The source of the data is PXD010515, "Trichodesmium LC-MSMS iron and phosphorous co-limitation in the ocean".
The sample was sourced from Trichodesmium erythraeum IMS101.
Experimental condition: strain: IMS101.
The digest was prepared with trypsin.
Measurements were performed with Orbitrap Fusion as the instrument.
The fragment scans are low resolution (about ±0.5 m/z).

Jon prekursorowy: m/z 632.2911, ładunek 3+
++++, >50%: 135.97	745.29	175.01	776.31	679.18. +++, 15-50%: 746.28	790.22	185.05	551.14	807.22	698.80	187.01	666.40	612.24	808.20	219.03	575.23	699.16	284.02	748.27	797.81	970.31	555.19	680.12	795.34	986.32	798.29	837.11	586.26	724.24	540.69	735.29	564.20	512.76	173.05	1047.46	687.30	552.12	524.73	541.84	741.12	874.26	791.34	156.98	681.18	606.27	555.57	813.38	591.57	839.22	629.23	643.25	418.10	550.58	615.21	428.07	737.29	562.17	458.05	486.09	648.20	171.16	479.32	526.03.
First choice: SPEANLELAYQQTC(+57.02)DR
Match confidence: 99%
Chemical formula: C78H123N23O30S; Calculated monoisotopic mass: 1893.8527 Da; Precursor error: -0.6 ppm; Explained intensity: 26%; Measured neutral mass: 1893.851 Da; Order not shown by the fragments: S1-P2, E3-N5, L8-A9, T13-D15
Ions assigned:
- 135.97: immonium Y
- 156.98: a2 or y1-H2O
- 175.01: y1
- 185.05: b2
- 551.14: y4
- 612.24: b6
- 679.18: y5
- 698.80: y11++
- 724.24: b7-NH3
- 741.12: b7
- 807.22: y6
- 970.31: y7